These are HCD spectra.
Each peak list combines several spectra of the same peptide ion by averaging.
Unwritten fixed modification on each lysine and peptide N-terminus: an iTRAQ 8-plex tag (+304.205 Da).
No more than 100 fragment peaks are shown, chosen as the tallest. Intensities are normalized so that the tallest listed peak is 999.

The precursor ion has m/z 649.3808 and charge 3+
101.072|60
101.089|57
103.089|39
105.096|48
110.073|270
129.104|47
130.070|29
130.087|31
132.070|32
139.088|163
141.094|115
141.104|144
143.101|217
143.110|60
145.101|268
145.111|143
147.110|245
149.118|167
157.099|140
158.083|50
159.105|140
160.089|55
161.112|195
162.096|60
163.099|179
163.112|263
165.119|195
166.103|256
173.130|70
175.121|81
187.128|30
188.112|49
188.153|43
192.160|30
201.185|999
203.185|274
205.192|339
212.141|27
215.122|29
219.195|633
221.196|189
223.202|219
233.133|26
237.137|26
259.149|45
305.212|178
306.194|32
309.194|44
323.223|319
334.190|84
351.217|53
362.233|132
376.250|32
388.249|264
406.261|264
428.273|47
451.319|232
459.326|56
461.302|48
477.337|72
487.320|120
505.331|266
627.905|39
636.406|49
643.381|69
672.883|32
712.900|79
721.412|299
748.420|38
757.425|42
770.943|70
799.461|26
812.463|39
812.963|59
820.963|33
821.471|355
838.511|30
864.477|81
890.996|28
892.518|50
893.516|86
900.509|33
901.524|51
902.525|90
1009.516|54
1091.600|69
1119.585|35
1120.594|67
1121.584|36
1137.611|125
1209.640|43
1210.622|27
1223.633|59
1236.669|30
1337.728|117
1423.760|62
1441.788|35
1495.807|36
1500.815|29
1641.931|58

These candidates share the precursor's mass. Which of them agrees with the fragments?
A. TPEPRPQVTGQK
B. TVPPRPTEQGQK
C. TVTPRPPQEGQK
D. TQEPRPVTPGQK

Best fit: B
Matched b and y ions per candidate: 6 for A, 13 for B, 10 for C and 6 for D.

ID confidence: confident, 99%
Fragment matches:
* 101.072 = Imm-Q
* 305.212 = whole tag
* 406.261 = b1
* 428.273 = b5(2+)
* 451.319 = y1
* 477.337 = a2
* 487.320 = b2-H2O
* 505.331 = b2
* 636.406 = y3
* 643.381 = precursor-H2O(3+)
* 672.883 = y9(2+)
* 712.900 = y10-NH3(2+)
* 721.412 = y10(2+)
* 748.420 = b11(2+)
* 770.943 = y11(2+)
* 838.511 = b5-NH3
* 893.516 = y5
* 1091.600 = y7
* 1441.788 = y10
* 1495.807 = b11